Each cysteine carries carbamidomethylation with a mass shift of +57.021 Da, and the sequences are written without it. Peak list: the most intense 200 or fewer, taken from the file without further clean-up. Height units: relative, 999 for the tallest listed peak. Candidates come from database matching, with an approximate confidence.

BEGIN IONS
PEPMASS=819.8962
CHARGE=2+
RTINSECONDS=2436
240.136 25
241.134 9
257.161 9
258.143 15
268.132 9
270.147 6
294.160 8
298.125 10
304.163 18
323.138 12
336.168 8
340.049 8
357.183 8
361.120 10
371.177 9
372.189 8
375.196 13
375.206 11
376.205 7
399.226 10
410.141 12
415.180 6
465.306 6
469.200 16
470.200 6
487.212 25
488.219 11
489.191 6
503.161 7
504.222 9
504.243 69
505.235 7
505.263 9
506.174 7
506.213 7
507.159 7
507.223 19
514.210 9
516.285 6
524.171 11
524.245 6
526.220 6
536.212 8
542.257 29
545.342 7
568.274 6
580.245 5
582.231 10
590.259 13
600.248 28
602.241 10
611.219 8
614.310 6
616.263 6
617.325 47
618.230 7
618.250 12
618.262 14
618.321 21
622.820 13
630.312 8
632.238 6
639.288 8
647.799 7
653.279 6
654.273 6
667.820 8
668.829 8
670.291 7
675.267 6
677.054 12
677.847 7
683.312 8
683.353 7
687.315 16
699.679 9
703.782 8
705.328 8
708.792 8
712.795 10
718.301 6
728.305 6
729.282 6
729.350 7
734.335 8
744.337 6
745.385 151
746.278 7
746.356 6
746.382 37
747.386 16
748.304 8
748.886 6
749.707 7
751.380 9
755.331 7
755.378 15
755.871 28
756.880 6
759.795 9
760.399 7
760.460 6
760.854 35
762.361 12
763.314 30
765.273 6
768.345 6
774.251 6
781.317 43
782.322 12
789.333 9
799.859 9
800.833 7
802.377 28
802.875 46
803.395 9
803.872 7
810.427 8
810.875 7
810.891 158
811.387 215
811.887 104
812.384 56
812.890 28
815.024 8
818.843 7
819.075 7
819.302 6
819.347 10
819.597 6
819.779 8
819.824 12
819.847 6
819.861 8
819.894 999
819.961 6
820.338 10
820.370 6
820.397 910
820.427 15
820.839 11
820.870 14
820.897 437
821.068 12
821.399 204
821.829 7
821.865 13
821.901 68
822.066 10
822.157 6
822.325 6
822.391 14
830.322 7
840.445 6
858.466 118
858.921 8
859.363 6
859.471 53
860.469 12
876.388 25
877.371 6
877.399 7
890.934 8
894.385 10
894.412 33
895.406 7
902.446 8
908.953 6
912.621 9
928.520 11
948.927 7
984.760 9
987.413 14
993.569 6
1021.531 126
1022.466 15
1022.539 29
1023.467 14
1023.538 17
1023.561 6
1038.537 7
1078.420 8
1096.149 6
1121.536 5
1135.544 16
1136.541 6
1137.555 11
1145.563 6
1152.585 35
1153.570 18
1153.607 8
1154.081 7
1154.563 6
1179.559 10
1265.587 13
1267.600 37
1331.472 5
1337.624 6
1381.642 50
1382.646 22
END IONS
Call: EKNDMYLQLEAER
How sure: 0.99
Also possible: n/a
Monoisotopic mass: 1637.7719 Da | Cleavages seen: 11 of 12 | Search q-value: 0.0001 | Order not shown by the fragments: E12-R13
What each peak is:
y2+	304.163
y3+	375.196
y4+	504.243
y5+	617.325
y6+	745.385
y7+	858.466
y8+	1021.531
y9+	1152.585
y10+	1267.600
y11+	1381.642
y12++	755.378
b2+	258.143
b3+	372.189
b4+	487.212
b5+	618.250
b6+	781.317
b7+	894.412
b8+	1022.466
b9+	1135.544
b9++	568.274
y3-H2O+	357.183
y7-H2O+	840.445
y12-H2O++	746.356
b2-H2O+	240.136
b4-H2O+	469.200
b5-H2O+	600.248
b6-H2O+	763.314
b7-H2O+	876.388
b7-NH3+	877.371
a5+	590.259
prec-H2O++	810.891
prec-NH3++	811.387
prec++	819.894
int NDM	361.120
int DMY	410.141
b4-H2O+ iso1	470.200
b4+ iso1	488.219
y6+ iso1	746.382
y6+ iso2	747.386
b6+ iso1	782.322
prec-NH3++ iso1	811.887
prec-NH3++ iso2	812.384
prec-NH3++ iso3	812.890
y7+ iso1	859.471
y7+ iso2	860.469
b7-H2O+ iso1	877.399
y8+ iso1	1022.539
b8+ iso1	1023.467
y8+ iso2	1023.538
b9+ iso1	1136.541
y11+ iso1	1382.646

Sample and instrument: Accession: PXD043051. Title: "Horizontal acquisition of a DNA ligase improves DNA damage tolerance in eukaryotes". Organism of origin: Adineta vaga. Conditions of this sample: material: whole animal soluble protein extract. The peptides result from digestion with trypsin. Data were collected on timsTOF Pro.